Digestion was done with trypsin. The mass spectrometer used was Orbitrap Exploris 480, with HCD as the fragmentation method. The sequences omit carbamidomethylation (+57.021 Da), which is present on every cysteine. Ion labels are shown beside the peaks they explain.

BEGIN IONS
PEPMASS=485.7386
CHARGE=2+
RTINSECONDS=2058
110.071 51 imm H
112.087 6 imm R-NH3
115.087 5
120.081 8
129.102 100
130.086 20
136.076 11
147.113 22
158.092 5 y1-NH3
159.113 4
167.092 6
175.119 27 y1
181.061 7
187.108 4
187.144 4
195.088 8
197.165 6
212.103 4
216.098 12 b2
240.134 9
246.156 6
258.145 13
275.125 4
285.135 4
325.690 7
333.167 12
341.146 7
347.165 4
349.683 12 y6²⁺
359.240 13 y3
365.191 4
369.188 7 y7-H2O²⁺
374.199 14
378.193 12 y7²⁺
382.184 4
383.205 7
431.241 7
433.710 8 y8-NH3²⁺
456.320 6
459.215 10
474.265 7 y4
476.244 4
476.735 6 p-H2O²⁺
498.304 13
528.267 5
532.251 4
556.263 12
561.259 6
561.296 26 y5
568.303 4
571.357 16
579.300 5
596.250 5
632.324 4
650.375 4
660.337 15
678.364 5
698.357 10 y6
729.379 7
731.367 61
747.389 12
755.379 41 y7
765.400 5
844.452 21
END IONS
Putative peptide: SQGHSDALR
Match confidence: 65%
Competing matches: SQGHSDAIR (confidence 35%)